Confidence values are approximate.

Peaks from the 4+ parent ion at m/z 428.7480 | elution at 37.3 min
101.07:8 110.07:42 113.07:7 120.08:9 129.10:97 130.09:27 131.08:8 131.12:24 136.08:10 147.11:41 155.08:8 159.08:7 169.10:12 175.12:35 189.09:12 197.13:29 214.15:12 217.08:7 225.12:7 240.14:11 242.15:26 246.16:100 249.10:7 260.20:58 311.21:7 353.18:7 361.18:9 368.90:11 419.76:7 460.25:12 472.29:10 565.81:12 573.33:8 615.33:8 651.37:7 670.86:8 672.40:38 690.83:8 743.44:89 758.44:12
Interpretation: LQIQVDEKGKIVDAR (prob. 0.99)
Modified residues: none; Molecular formula: C74H130N22O24; Theoretical neutral mass: 1710.9628 Da; Bond coverage: 8 of 14; Organism: Homo sapiens; Precursor neutral mass: 1710.963 Da; Stretches of unproven order: L1-Q2, I3-V5, D6-K8, G9-K10
Peak labels: 175.12 [y1] | 246.16 [y2] | 361.18 [y3] | 460.25 [y4] | 573.33 [y5] | 758.44 [y7] | 565.81 [y10^2] | 242.15 [b2] | 670.86 [y12-17^2] | 225.12 [b2-17] | 214.15 [a2] | 101.07 [immonium Q]

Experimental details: Organism(s): Homo sapiens. Sample conditions: run type: fraction series; material: kidney cortex biopsy, pooled; fraction: gel slice 22. Proteolysis: trypsin. The spectra were recorded on Q Exactive HF.